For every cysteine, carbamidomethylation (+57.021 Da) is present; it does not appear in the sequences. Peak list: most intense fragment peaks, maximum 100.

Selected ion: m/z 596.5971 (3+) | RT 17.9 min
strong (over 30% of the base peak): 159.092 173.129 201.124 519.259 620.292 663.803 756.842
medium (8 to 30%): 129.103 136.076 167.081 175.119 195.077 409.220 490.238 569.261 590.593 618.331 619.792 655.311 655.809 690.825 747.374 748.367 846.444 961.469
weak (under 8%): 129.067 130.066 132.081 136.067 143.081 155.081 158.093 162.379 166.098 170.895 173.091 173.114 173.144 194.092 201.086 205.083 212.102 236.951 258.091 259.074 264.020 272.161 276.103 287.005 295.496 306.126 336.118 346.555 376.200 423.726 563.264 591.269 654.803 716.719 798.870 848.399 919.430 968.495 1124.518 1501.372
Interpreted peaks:
175.119	y1
409.220	y3
519.259	y9^2
620.292	y11^2
663.803	y12^2
756.842	y13^2
276.103	b2
158.093	y1-17
848.399	y7-17
919.430	y8-17
654.803	y12-18^2
212.102	b2-64
258.091	b2-18
259.074	b2-17
590.593	precursor-18^3
136.076	immonium Y
159.092	immonium W
Best match: QM(+15.99)WSSDTAGQRDAYR (prob. 90%)
Modifications: oxidation on M2
Formula: C73H110N24O27S
Calculated mass: 1786.7693 Da
Protein match: Mannose-specific lectin (LOC106597230, A0A1S3QW80)
Protein positions: 42-56
Measured neutral mass: 1786.769 Da

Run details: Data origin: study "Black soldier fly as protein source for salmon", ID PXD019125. Source species: Salmo salar. Sample details: material: skin mucus; time: 7 weeks of feeding. The peptides result from digestion with trypsin. Instrument: Q Exactive; fragmentation: HCD.